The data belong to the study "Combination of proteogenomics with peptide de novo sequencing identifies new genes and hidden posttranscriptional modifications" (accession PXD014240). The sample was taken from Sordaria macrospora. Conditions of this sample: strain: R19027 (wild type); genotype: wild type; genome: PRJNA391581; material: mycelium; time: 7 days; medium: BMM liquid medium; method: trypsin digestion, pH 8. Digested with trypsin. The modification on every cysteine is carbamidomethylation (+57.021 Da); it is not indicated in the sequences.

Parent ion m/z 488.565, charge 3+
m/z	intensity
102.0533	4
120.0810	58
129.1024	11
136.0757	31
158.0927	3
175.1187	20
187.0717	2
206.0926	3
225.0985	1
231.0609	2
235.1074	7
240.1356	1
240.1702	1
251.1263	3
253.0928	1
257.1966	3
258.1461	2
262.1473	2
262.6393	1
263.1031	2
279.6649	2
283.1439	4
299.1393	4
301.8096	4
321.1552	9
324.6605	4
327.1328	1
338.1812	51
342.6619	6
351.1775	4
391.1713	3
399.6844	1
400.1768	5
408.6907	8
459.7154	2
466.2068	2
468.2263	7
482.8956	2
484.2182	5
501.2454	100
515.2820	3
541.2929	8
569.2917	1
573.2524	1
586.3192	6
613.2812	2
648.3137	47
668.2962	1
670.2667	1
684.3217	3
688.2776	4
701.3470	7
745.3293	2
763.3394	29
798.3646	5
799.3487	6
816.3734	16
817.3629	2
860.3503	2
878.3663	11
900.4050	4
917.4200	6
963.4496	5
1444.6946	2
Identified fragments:
| m/z | ion |
|---|---|
| 175.1187 | y1 |
| 338.1812 | y2 |
| 501.2454 | y3 |
| 251.1263 | y3++ |
| 648.3137 | y4 |
| 324.6605 | y4++ |
| 763.3394 | y5 |
| 878.3663 | y6 |
| 668.2962 | y10++ |
| 257.1966 | b2 |
| 129.1024 | b2++ |
| 515.2820 | b4 |
| 258.1461 | b4++ |
| 586.3192 | b5 |
| 701.3470 | b6 |
| 351.1775 | b6++ |
| 816.3734 | b7 |
| 408.6907 | b7++ |
| 963.4496 | b8 |
| 158.0927 | y1-NH3 |
| 321.1552 | y2-NH3 |
| 484.2182 | y3-NH3 |
| 745.3293 | y5-H2O |
| 860.3503 | y6-H2O |
| 240.1702 | b2-NH3 |
| 569.2917 | b5-NH3 |
| 684.3217 | b6-NH3 |
| 342.6619 | b6-NH3++ |
| 798.3646 | b7-H2O |
| 799.3487 | b7-NH3 |
| 399.6844 | b7-H2O++ |
| 400.1768 | b7-NH3++ |
| 187.0717 | internal AD |
| 231.0609 | internal DD |
| 235.1074 | internal DF-CO |
| 263.1031 | internal DF |
| 299.1393 | internal YY-CO |
| 327.1328 | internal YY |
| 120.0810 | imm(F) |
| 136.0757 | imm(Y) |
Possible peptides:
1. KKEEADDFYYR: near certain
Modifications: none
Molecular formula: C66H94N16O22
Calculated monoisotopic mass: 1462.6729 Da
Cleavages seen: 9 of 10
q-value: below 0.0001
Source protein: Mannosyl-oligosaccharide glucosidase (SMACR_02453, A0A8S8ZVH8)
Residues: 361-371
Precursor neutral mass: 1462.673 Da